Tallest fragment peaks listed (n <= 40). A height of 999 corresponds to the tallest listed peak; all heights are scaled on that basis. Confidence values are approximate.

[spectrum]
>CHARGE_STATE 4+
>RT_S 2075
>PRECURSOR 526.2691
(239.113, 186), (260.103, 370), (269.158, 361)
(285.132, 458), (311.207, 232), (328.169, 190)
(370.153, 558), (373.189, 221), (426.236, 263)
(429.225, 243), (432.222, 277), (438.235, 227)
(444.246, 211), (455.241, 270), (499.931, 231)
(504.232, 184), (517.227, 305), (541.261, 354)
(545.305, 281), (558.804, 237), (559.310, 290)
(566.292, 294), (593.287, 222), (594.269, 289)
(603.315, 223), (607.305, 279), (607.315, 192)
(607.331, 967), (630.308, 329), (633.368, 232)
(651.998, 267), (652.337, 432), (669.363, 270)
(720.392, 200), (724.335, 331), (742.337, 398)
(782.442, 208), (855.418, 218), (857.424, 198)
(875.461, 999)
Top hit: MQIMTHFPGAISDKIYIH, secure, 99%
Modified residues: none | Formula: C96H148N24O25S2 | Calculated monoisotopic mass: 2101.0489 Da | Cleavages seen: 11 of 17 | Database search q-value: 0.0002 | Protein: D-beta-hydroxybutyrate dehydrogenase, mitochondrial (Bdh1, Q80XN0) | Position in protein: 326-343 | Taxon: Mus musculus
Peak identities: 269.158 = y2, 432.222 = y3, 545.305 = y4, 875.461 = y7, 438.235 = y7^2, 558.804 = y10^2, 607.331 = y11^2, 499.931 = y13^3, 260.103 = b2, 373.189 = b3, 504.232 = b4, 742.337 = b6, 429.225 = y7-H2O^2, 239.113 = internal-TH, 285.132 = internal-HF, 370.153 = internal-MTH, 426.236 = internal-PGAIS, 444.246 = internal-ISDK, 541.261 = internal-PGAISD, 559.310 = y10^2 M+1

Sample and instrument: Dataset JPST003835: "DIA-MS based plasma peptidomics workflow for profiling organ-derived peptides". The sample originates from Mus musculus. Conditions of this sample: material: kidney; extract: endogenous peptide extract. These peptides were analyzed without prior protease digestion. Source instrument: timsTOF HT.